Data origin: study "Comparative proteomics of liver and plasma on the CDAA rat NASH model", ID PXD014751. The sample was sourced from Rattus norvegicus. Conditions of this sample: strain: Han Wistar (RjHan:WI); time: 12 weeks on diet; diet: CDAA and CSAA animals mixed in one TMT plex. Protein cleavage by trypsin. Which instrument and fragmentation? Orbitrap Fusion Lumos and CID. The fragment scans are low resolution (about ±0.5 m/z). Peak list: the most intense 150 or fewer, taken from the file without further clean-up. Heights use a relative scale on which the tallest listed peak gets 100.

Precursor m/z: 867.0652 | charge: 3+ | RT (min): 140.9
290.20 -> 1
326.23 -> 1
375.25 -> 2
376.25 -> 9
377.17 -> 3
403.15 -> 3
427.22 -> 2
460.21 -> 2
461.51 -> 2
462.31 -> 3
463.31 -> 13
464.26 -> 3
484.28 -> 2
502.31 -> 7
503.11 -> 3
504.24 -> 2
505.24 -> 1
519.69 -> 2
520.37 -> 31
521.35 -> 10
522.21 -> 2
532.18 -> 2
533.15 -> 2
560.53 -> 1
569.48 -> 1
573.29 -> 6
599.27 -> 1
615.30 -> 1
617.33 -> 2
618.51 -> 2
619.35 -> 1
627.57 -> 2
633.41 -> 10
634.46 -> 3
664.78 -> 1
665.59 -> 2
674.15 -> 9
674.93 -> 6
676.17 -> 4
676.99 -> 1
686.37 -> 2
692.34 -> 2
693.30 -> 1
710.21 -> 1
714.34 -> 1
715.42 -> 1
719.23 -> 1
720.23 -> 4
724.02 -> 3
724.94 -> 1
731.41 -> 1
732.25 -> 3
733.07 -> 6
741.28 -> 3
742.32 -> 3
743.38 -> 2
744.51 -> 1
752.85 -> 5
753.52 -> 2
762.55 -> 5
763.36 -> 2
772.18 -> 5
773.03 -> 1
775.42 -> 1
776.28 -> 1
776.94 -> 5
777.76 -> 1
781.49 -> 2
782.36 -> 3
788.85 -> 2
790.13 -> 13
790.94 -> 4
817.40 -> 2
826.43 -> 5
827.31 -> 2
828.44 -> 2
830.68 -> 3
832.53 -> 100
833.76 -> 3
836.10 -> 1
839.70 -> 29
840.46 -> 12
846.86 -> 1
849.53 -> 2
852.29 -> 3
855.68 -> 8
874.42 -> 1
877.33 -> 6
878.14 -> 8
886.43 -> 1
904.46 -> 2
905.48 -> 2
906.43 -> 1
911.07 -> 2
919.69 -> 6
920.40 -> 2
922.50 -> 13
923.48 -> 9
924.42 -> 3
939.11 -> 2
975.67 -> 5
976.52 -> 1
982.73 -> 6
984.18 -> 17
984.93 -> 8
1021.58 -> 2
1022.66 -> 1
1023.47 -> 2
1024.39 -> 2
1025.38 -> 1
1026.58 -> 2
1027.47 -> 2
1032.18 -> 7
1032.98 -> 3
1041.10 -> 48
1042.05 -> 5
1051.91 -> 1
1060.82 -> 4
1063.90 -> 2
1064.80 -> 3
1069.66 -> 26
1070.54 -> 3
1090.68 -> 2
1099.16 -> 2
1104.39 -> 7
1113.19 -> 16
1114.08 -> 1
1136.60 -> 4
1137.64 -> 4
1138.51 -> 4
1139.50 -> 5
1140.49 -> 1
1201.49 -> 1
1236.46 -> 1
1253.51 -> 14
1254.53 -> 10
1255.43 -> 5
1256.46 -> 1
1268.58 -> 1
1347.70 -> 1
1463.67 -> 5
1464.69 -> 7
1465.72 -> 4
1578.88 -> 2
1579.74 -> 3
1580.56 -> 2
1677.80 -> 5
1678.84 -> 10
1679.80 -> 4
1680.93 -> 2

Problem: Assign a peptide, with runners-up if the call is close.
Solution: [TMT6plex]-STNC[Carbamidomethyl]C[Carbamidomethyl]GDNDPIDVC[Carbamidomethyl]EIGSK[TMT6plex] 0.99

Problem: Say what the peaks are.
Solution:
376.25: y1 +K[TMT6plex]
463.31: y2 +S
520.37: y3 +G
633.41: y4 +I
762.55: y5 +E
922.50: y6 +C[Carbamidomethyl]
1136.60: y8 +DV
674.15: y10^2 +PI
852.29: b5
1024.39: b7 +GD
1138.51: b8 +N
1253.51: b9 +D
1463.67: b11 +PI
790.13: b12^2 +D
1677.80: b13 +V
839.70: b13^2
984.18: b15^2 +C[Carbamidomethyl]E
502.31: y3-H2O
377.17: y1 13C
464.26: y2 13C
503.11: y3-H2O 13C
521.35: y3 13C
634.46: y4 13C
763.36: y5 13C
923.48: y6 13C
1025.38: b7 13C
1254.53: b9 13C

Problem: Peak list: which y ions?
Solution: y1, y2, y3, y4, y5, y6, y8 and y10.

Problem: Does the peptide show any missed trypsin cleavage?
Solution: Missed cleavages: none.

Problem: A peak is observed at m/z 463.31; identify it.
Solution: m/z 463.31: y2, the last 2 residues (SK), charge 1+.